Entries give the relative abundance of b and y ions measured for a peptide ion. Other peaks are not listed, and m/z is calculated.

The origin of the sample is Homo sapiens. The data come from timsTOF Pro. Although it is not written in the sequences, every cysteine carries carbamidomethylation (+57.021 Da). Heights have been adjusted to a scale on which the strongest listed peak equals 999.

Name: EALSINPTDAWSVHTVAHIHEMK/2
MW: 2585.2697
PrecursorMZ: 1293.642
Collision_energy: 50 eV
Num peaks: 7
657.339 855 y5
794.398 288 y6
865.435 525 y7
941.457 999 b9
1065.551 872 y9
1285.606 863 b12
1388.710 863 y12

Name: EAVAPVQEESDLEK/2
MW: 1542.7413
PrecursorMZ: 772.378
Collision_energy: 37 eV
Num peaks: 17
201.087 430 b2
300.155 999 b3
371.193 353 b4
389.239 396 y3
468.245 368 b5
504.266 152 y4
567.314 130 b6
591.298 390 y5
695.372 254 b7
720.341 272 y6
824.415 176 b8
849.384 356 y7
977.442 365 y8
1076.511 235 y9
1173.563 875 y10
1244.600 529 y11
1343.669 195 y12

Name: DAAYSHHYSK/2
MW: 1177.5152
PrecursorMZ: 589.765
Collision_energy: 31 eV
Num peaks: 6
234.145 999 y2
534.267 436 y4
758.358 71 y6
921.421 517 y7
945.385 274 b8
992.458 385 y8

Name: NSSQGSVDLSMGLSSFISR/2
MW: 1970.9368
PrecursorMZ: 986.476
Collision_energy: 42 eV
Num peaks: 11
262.151 781 y2
522.303 452 y4
609.336 341 y5
660.295 194 b7
696.367 118 y6
775.322 394 b8
866.473 999 y8
888.406 435 b9
1084.546 529 y10
1197.630 276 y11
1411.725 353 y13